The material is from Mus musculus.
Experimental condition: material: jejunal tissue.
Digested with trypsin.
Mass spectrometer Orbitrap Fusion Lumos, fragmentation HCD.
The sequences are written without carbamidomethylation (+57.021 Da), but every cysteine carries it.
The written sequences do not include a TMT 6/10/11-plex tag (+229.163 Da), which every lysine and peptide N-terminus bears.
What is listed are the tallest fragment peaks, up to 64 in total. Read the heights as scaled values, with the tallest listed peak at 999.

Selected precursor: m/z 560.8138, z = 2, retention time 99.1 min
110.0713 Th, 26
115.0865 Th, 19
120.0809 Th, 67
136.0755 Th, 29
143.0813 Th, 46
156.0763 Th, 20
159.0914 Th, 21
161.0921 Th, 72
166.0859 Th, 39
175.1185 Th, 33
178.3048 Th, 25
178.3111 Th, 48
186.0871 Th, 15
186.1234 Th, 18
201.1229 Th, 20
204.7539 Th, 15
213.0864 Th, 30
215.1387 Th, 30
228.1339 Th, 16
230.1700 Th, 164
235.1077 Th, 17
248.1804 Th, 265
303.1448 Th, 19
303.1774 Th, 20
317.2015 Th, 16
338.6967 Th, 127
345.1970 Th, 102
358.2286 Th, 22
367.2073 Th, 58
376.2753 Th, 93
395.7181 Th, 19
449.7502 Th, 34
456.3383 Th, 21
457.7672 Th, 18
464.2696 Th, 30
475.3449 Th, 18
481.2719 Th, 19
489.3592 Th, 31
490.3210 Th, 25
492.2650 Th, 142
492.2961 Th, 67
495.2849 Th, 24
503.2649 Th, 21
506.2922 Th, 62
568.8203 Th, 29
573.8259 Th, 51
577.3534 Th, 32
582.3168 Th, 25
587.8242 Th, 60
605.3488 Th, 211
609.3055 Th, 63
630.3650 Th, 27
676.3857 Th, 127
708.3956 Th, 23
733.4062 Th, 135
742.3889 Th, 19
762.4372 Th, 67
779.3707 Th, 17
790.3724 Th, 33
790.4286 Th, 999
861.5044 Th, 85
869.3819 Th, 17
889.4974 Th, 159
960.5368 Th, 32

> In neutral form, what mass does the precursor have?
The calculation (m/z − 1.00728) × 2 returns 1119.613 Da.

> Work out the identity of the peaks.
y2 at 161.0921; b1 at 345.1970; b2 at 492.2650; b3 at 605.3488; b4 at 676.3857; b5 at 733.4062; b6 at 790.4286; b7 at 889.4974; b8 at 960.5368; y2-H2O at 143.0813; a1 at 317.2015; a2 at 464.2696; a3 at 577.3534; a6 at 762.4372; a7 at 861.5044; internal-AGG at 186.0871; internal-GVA at 228.1339; immonium F at 120.0809; intact tag at 230.1700

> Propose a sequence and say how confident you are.
DFLAGGVAAA - confident

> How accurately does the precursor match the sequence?
The calculated m/z equals 560.8136; accordingly, the error equals +0.3 ppm.